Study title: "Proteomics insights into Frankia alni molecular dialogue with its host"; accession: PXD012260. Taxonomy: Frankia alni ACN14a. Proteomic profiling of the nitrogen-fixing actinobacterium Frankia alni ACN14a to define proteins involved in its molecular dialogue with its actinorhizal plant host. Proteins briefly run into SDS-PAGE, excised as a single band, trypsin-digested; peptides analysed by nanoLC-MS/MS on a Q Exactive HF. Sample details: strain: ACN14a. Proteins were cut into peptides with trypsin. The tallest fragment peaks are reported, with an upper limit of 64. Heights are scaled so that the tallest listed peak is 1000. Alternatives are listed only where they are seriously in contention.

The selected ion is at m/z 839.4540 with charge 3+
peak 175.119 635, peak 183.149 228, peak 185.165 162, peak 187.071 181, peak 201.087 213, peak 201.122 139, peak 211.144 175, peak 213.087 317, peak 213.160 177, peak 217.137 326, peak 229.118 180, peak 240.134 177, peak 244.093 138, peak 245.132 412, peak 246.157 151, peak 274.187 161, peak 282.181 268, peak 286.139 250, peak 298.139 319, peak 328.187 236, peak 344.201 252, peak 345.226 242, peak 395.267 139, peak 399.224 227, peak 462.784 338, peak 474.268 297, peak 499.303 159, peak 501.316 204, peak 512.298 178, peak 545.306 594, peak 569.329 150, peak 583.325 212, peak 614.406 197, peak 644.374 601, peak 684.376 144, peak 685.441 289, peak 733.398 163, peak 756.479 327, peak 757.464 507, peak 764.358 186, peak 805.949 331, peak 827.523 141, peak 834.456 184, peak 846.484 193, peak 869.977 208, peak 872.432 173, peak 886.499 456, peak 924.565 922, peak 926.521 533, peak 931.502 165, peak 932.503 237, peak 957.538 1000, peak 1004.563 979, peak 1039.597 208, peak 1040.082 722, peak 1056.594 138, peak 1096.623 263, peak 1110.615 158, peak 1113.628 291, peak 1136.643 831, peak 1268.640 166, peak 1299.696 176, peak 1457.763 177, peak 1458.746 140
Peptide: MLVAFSVTPIGTGEGVAELVAEAVR (confidence 0.99)
Mods: none; Elemental formula: C112H186N28O35S; Monoisotopic mass: 2515.3356 Da; Error: +1.8 ppm; Matched intensity: 35%; Source protein: Thiamine-binding protein domain-containing protein (FRAAL5905, Q0RDD9); Position in protein: 1-25; Species: Frankia alni
What each peak is: 175.119: y1, 217.137: a2, 244.093: int(GEG), 245.132: b2, 274.187: y2, 286.139: int(EGV), 344.201: b3, 345.226: y3, 474.268: y4, 545.306: y5, 644.374: y6, 757.464: y7, 834.456: y17^2, 886.499: y8, 957.538: y9, 1113.628: y11, 1299.696: y13, 1457.763: y15